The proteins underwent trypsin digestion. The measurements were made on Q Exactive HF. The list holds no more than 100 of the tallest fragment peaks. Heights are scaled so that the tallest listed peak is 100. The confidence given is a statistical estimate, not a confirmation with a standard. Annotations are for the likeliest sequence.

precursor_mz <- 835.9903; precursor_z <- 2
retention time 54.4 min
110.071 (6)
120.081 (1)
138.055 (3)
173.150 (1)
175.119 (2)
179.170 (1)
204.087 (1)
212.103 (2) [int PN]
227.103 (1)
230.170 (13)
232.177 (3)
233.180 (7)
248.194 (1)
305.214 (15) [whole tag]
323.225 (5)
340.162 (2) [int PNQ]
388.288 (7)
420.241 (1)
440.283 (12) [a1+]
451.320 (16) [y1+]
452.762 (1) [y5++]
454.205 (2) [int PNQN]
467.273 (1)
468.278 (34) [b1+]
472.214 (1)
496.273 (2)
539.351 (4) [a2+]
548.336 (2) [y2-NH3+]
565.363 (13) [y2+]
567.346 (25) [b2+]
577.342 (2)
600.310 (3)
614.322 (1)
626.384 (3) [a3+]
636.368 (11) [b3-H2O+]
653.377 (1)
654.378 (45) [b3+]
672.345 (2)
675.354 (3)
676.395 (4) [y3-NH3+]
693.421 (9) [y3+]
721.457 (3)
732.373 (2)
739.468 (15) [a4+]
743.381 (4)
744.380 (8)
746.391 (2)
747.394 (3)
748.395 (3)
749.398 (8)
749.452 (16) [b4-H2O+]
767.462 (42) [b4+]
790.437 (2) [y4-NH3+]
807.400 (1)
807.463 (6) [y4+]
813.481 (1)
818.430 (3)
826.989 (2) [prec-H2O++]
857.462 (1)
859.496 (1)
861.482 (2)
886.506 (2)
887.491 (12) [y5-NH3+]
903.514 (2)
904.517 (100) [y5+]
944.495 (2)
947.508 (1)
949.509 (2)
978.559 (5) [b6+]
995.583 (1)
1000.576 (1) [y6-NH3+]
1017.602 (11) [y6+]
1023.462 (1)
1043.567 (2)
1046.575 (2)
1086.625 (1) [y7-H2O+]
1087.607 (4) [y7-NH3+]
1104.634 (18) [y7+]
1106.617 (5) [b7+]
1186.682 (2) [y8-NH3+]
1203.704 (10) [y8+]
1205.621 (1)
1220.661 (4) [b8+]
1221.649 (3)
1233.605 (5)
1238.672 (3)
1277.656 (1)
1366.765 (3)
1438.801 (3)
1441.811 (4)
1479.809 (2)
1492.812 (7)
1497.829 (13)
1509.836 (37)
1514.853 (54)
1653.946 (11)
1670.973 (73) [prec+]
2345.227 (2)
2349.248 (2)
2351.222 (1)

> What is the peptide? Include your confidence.
[+304.2071]-YVSLPNQNK[+304.2071]
Confidence: confident